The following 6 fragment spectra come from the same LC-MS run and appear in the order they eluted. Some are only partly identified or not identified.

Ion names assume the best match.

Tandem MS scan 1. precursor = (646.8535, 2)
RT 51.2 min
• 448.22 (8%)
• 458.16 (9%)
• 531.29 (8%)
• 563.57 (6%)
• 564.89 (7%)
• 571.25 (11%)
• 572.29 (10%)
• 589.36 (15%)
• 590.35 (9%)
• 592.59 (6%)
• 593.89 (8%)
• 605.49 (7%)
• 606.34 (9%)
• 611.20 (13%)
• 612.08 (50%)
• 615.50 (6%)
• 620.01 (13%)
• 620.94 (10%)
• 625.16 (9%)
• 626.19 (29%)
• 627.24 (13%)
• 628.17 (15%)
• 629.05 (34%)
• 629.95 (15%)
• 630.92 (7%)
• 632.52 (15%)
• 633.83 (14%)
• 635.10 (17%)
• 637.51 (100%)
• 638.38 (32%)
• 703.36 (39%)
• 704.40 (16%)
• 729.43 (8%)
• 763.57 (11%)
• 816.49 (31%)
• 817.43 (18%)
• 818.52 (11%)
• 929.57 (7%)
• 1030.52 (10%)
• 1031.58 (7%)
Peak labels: 448.22 a4+, 531.29 y5+, 571.25 b5-H2O+, 589.36 b5+, 637.51 precursor-H2O++, 703.36 y7+, 704.40 y7+ isotope, 816.49 y8+, 817.43 y8+ isotope, 929.57 y9+, 1030.52 y10+, 1031.58 y10+ isotope
Rank 1: FNTLIATDVAAR isolated at M+1
Confidence in the match: secure, 99%
Calculated mass: 1290.6932 Da | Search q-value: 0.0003 | Neutral mass: 1291.692 Da (M+1 peak)

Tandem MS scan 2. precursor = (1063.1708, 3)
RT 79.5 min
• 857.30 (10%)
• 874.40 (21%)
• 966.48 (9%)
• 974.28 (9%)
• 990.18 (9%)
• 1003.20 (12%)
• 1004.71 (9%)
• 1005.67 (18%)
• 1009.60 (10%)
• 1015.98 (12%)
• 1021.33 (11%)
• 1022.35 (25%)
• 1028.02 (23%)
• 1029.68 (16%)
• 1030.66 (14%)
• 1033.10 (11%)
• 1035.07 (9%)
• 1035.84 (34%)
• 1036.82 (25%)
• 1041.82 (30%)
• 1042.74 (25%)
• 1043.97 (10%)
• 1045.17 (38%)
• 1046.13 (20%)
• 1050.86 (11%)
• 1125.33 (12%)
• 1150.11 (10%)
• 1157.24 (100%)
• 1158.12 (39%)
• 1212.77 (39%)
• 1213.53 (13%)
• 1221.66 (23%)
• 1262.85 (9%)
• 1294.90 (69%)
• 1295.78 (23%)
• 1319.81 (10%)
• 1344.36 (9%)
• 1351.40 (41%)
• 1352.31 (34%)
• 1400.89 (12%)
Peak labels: 874.40 b7+, 1157.24 y21++, 1294.90 y23++, 1351.40 y24++, 1400.89 y25++
Rank 1: C(cam)PEVLFQPSFIGMEAAGIHETTYNSIM(ox)K isolated at M+1
Confidence in the match: uncertain, 60%
Other possibilities: C(cam)PEVLFQPSFIGM(ox)EAAGIHETTYNSIMK isolated at M+1 - outside chance, 25%
The peaks do not settle the modification site.
Neutral mass: 3186.491 Da (M+1 peak)

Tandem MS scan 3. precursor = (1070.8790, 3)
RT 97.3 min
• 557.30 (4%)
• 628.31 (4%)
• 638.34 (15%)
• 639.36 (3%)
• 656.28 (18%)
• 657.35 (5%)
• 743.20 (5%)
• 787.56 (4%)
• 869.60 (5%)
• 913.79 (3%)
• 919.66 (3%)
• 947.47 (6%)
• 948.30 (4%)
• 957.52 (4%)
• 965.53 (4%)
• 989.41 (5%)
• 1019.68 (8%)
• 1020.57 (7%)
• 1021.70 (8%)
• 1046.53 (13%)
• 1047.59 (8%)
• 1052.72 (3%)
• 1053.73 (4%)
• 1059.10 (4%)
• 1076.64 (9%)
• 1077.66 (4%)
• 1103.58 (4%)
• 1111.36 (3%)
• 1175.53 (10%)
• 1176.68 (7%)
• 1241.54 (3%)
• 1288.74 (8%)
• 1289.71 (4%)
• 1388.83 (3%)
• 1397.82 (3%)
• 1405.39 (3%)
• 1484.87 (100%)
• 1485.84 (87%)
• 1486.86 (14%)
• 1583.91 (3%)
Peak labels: 787.56 y7+, 869.60 b16++, 947.47 b18++, 957.52 y9+, 989.41 b9+, 1046.53 b10+, 1047.59 b10+ isotope, 1111.36 y23++, 1175.53 y24++ or b11-H2O+, 1288.74 b12-H2O+
Rank 1: LSDNC(cam)TGLQGFLVFNAVGGGTGSGLGSLLLER isolated at M+1
Confidence in the match: uncertain, 55%
Neutral mass: 3209.615 Da (M+1 peak)

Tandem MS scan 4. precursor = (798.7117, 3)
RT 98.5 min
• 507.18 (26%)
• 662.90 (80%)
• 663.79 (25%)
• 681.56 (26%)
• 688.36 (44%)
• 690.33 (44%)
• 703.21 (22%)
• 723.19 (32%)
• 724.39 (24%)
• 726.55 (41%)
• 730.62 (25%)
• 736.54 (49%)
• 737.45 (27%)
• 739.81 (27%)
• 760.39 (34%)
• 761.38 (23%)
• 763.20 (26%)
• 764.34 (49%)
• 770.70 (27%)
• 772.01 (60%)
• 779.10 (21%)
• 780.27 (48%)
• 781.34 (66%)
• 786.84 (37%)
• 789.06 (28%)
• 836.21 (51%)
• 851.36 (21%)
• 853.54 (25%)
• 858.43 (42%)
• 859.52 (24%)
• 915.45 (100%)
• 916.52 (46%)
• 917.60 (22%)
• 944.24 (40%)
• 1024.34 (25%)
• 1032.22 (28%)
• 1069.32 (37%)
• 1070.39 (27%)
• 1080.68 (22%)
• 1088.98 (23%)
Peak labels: 507.18 b4+, 662.90 y12++, 688.36 y6+, 690.33 b11++, 723.19 b6+, 736.54 y13++, 739.81 b12++, 772.01 y14++, 836.21 y15++, 851.36 b7+, 853.54 b15++, 858.43 y8+, 859.52 y8+ isotope, 915.45 y9+, 916.52 y9+ isotope, 944.24 y17++, 1032.22 b18++, 1069.32 b9+, 1070.39 b9+ isotope, 1088.98 b19++
Rank 1: YDDLSEQAFYM(ox)VGGIEEVIAK isolated at M+1
Confidence in the match: probable, 90%
Calculated mass: 2392.1144 Da | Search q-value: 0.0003 | Neutral mass: 2393.113 Da (M+1 peak)

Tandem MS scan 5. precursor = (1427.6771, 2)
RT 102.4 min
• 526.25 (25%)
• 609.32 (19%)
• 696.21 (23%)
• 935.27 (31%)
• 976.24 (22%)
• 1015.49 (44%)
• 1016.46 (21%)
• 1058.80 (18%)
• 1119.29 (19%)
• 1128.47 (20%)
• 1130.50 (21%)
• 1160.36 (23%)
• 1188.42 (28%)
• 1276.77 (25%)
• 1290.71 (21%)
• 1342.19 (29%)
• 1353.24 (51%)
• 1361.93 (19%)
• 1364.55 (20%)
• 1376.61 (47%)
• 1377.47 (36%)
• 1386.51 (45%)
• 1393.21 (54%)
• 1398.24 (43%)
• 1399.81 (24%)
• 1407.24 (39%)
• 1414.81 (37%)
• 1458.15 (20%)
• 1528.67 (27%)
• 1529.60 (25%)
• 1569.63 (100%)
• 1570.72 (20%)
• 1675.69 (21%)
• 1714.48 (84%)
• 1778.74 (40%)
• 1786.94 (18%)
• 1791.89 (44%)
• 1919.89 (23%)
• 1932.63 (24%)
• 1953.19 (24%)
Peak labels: 526.25 y4+, 1015.49 y8+, 1016.46 y8+ isotope, 1128.47 y9+, 1160.36 b12-H2O+, 1528.67 y13+, 1529.60 y13+ isotope, 1675.69 y14+, 1919.89 y16+
Rank 1: ATNGDTFLGGEDFDATLLNYLVSEYK isolated at M+1
Confidence in the match: probable, 90%
Calculated mass: 2852.3392 Da | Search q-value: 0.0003 | Neutral mass: 2853.340 Da (M+1 peak)

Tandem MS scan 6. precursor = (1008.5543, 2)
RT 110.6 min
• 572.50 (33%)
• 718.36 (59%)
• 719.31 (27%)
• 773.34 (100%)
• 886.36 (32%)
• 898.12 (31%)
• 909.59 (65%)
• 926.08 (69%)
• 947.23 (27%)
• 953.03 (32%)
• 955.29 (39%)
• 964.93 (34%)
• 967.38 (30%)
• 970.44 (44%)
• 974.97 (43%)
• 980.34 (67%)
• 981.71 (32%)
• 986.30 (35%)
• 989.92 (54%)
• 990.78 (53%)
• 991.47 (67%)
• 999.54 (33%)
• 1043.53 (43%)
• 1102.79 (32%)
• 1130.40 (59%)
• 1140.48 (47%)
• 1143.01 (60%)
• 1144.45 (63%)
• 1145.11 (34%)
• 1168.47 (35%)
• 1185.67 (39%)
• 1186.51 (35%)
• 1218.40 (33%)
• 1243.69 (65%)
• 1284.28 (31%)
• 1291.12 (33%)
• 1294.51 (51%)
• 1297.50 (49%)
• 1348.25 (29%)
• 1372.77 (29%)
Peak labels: 773.34 y8+, 886.36 y9+, 967.38 y10-H2O+, 999.54 precursor-H2O++, 1130.40 b11+, 1185.67 y12+, 1186.51 y12+ isotope, 1243.69 b12+, 1372.77 b13+
Rank 1: AAVLEYLAAEVLELAGNAAK
Confidence in the match: outside chance, 35%
Neutral mass: 2015.094 Da

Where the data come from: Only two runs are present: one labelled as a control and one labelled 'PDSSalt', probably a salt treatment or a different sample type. Proteolysis: trypsin. Spectra were acquired by CID fragmentation. Expect fragment mass errors of up to 0.5 m/z.